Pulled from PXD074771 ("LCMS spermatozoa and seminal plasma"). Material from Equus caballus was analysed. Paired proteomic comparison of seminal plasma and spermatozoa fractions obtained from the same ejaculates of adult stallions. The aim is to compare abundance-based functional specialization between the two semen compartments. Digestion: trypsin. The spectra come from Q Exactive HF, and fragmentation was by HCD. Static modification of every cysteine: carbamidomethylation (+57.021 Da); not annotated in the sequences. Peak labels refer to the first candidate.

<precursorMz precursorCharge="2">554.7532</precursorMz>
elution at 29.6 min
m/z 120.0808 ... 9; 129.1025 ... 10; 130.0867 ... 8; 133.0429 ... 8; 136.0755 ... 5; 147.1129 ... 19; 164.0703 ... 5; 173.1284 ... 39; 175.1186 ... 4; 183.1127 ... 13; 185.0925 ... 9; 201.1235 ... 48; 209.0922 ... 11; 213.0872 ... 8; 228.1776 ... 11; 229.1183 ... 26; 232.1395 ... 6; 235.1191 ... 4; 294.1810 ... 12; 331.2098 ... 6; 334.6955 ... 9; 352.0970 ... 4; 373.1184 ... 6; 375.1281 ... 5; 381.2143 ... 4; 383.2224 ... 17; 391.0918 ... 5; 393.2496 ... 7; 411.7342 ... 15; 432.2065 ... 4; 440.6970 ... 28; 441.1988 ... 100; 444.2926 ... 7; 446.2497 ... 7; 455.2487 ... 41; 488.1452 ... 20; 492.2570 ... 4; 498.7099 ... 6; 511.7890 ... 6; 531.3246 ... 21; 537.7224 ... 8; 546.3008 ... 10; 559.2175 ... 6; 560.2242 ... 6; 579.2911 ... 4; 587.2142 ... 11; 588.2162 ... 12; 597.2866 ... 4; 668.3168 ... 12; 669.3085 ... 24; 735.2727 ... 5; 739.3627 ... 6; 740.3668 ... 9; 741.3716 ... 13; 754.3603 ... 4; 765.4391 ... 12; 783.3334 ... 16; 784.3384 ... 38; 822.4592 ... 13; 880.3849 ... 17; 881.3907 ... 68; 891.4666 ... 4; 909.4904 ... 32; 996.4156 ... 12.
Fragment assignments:
- y1, 147.1129
- y2, 294.1810
- y3, 393.2496
- y6, 783.3334
- y7, 880.3849
- y7++, 440.6970
- b2, 229.1183
- b4, 441.1988
- y1-H2O, 129.1025
- y1-NH3, 130.0867
- a2, 201.1235
- PDC internal, 373.1184
- DCD internal, 391.0918
- DPDC internal, 488.1452
- PDCDV internal, 587.2142
- F immonium, 120.0808
- C(cam) immonium, 133.0429
Possible peptides:
1. IDPDCDVFK	very high
Mass error: +1.1 ppm
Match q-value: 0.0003